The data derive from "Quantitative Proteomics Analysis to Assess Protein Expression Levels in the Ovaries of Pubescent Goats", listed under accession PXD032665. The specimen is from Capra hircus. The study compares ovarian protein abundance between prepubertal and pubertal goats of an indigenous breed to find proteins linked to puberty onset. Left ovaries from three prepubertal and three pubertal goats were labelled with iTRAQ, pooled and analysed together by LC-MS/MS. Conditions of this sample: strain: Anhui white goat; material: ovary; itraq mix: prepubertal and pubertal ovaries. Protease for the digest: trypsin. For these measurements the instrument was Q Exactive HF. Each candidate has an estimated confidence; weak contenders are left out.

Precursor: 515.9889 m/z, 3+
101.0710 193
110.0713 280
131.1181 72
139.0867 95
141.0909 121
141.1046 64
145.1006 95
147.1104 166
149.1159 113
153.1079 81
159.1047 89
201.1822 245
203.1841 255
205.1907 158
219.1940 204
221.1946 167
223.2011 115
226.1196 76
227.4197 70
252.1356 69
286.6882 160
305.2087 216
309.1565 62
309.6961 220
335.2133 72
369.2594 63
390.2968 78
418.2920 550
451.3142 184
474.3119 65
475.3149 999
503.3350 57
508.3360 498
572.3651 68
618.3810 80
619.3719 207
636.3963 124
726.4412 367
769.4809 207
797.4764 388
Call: [iTRAQ8plex]-LGPPGALQGK[iTRAQ8plex], 99%
Elemental formula: C56[13C]14H120N18[15N]2O18
Calculated monoisotopic mass: 1544.9500 Da
Precursor error: -3.3 ppm
Explained intensity: 56%
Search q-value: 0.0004
Observed mass: 1544.945 Da
Interpreted peaks:
101.0710  imm Q
305.2087  cleaved tag
390.2968  a1
418.2920  b1
451.3142  y1
475.3149  b2
508.3360  y2
572.3651  b3
618.3810  y3-H2O
619.3719  y3-NH3
636.3963  y3
726.4412  b5
769.4809  a6
797.4764  b6